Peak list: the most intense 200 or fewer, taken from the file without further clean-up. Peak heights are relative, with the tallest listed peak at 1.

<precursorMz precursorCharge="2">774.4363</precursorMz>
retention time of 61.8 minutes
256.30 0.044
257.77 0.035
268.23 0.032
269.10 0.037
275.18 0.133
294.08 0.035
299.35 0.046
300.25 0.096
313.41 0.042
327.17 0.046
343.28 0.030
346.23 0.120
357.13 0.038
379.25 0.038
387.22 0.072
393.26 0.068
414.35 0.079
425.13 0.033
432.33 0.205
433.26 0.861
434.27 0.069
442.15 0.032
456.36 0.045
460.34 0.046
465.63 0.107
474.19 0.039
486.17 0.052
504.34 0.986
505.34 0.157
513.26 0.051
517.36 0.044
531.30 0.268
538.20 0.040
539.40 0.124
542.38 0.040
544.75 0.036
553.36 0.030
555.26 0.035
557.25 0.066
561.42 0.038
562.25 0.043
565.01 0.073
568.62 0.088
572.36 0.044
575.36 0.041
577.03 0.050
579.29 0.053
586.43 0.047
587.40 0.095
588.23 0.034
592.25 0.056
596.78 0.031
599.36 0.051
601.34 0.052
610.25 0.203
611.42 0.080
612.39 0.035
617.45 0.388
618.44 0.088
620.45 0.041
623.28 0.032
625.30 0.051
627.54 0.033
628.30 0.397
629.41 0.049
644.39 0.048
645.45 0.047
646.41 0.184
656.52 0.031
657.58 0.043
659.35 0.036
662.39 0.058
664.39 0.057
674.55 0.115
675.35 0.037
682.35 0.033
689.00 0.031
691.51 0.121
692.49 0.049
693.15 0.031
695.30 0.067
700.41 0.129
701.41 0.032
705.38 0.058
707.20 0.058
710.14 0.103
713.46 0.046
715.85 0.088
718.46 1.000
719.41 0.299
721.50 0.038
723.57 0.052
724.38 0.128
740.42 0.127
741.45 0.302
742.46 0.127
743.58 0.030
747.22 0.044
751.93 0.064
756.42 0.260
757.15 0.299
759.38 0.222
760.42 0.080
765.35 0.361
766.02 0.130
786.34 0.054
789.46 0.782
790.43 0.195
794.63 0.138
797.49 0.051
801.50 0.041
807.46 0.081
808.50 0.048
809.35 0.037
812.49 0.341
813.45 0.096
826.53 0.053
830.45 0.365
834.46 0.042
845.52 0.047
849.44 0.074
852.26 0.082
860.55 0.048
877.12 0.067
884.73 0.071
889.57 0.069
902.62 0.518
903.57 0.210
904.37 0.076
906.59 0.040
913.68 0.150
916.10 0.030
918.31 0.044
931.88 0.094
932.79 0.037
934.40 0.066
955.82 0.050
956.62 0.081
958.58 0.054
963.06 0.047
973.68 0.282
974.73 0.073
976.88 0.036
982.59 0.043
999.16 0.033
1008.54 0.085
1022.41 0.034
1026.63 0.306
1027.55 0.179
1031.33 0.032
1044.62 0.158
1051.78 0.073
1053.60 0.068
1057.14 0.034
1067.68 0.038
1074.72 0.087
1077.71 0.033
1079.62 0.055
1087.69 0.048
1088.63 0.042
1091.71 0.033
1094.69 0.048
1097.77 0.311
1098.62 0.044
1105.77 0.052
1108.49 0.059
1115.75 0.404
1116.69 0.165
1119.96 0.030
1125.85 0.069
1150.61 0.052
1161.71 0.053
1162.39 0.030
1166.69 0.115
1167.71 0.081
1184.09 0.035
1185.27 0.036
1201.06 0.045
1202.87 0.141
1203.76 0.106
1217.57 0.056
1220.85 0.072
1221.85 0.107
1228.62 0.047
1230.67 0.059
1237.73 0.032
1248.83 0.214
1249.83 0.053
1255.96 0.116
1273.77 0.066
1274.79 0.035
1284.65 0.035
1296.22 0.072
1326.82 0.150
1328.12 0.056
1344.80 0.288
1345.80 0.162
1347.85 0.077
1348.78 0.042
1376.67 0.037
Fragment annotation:
y3 275.18
y4 346.23
y5 433.26
y6 504.34
y7 617.45
y8 718.46
y9 789.46
y10 902.62
y11 973.68
y12 1074.72
y13 1161.71
y14 1248.83
y15 1347.85
y15^2+ 674.55
b3 300.25
b4 387.22
b6 575.36
b7 646.41
b8 759.38
b9 830.45
b11 1044.62
b12 1115.75
b13 1202.87
b14 1273.77
b15 1344.80
y7-H2O 599.36
y8-H2O 700.41
y11-NH3 956.62
b5-H2O 456.36
b7-H2O 628.30
b8-H2O 741.45
b9-H2O 812.49
b11-H2O 1026.63
b12-H2O 1097.77
b15-H2O 1326.82
parent-H2O^2+ 765.35
y5 isotope 434.27
y6 isotope 505.34
b7-H2O isotope 629.41
y8 isotope 719.41
b8-H2O isotope 742.46
b8 isotope 760.42
y9 isotope 790.43
b9-H2O isotope 813.45
y10 isotope 903.57
y11 isotope 974.73
b11-H2O isotope 1027.55
b12-H2O isotope 1098.62
b12 isotope 1116.69
b13 isotope 1203.76
y14 isotope 1249.83
b14 isotope 1274.79
b15 isotope 1345.80
y15 isotope 1348.78
What it could be: {"SIVSSTALATLASAAGK": "99%"}
PTMs: none; Precursor neutral mass: 1546.858 Da

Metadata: The sample was prepared from Cutibacterium granulosum DSM 20700. Protease for the digest: trypsin. Peptides were fragmented with CID and the spectra were recorded on Orbitrap Fusion Lumos. Low-resolution MS/MS; allow 0.5 m/z on fragment masses.